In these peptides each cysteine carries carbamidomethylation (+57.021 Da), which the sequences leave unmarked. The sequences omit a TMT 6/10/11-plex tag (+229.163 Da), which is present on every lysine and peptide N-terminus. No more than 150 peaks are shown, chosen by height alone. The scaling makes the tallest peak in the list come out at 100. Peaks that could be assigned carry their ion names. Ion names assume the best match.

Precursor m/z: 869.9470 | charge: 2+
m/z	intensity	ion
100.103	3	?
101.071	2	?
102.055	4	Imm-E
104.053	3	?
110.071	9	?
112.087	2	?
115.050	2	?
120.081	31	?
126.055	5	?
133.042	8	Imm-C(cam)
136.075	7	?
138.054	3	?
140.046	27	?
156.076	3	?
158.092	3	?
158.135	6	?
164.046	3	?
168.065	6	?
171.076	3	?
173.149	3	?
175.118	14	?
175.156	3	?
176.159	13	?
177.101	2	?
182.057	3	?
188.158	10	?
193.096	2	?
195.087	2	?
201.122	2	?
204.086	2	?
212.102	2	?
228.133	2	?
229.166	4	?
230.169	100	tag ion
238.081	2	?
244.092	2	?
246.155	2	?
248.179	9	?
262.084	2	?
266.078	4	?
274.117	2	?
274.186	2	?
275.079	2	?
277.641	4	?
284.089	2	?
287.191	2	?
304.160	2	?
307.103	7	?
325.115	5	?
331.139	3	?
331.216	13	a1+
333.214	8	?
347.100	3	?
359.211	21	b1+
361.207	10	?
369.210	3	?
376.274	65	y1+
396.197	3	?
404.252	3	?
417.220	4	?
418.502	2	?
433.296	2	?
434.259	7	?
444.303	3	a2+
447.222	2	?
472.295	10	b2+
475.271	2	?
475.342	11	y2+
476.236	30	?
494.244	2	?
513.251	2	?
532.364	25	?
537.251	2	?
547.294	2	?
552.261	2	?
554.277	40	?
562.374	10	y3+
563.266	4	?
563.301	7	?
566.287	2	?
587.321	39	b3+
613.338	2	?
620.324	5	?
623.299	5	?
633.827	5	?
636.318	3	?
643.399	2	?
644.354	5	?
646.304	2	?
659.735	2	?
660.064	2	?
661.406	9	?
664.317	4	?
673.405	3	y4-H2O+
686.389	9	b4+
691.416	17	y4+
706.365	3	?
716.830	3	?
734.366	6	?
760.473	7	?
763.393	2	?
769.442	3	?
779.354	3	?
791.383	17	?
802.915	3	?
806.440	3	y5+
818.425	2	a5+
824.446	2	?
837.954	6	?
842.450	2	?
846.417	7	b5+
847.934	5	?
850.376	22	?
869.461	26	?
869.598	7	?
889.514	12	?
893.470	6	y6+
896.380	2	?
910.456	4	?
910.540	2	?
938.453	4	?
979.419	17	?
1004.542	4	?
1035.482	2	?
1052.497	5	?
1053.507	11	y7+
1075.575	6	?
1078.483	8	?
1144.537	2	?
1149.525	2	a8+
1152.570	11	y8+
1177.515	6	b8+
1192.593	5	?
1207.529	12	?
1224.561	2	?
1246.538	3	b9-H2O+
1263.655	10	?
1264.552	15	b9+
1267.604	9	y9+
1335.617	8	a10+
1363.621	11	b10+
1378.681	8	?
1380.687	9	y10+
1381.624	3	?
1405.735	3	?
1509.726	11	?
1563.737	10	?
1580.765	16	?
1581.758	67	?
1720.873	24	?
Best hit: ELDVCSDESVK
Confidence in the match: 99%
Mods: only the fixed ones; Molecular formula: C67[13C]8H125N15[15N]2O27S; Monoisotopic mass: 1737.8861 Da; Error: -3.8 ppm; Explained intensity: 34%; Bonds covered: 10 of 10

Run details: The sample derives from Nematostella vectensis. Sample details: material: decellularized mesoglea (extracellular matrix). The protease used was trypsin. Measured on Q Exactive.